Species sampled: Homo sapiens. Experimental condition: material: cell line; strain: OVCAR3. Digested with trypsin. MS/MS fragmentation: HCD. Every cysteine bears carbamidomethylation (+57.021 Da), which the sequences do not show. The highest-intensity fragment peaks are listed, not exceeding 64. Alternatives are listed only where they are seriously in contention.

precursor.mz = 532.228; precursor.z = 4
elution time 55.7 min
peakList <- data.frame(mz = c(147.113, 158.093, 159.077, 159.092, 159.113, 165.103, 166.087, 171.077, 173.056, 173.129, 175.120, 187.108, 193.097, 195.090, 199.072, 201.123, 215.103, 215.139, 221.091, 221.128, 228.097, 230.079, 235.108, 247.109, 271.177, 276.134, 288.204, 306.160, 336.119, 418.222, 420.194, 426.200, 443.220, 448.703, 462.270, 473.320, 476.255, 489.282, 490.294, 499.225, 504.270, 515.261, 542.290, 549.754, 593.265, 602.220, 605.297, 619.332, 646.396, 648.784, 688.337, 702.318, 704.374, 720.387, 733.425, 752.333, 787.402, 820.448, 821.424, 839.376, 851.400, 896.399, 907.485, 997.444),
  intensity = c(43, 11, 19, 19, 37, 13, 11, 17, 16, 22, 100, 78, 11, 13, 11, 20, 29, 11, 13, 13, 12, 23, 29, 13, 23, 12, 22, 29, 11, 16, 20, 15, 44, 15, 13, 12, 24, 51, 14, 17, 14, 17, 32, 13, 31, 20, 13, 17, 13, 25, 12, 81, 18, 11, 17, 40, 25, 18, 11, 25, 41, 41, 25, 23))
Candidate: [Acetyl]-YGDGGSSFQSTTGHCVHMR 99%
Modified residues: acetylation on the N-terminus; Molecular formula: C87H128N28O31S2; Source protein: Heterogeneous nuclear ribonucleoprotein H2 (HNRNPH2, P55795); Protein positions: 276-294; Measured neutral mass: 2124.883 Da; Order not fixed by the main ion series: Y1-Q9
Ions assigned: y1 (175.120), y2 (306.160), y3 (443.220), y4 (542.290), y5 (702.318), y6 (839.376), y6++ (420.194), y7 (896.399), y7++ (448.703), y8 (997.444), y8++ (499.225), y9++ (549.754), y10++ (593.265), y1-NH3 (158.093), y3-NH3 (426.200), y11-NH3++ (648.784), a2 (235.108), internal GDG (230.079)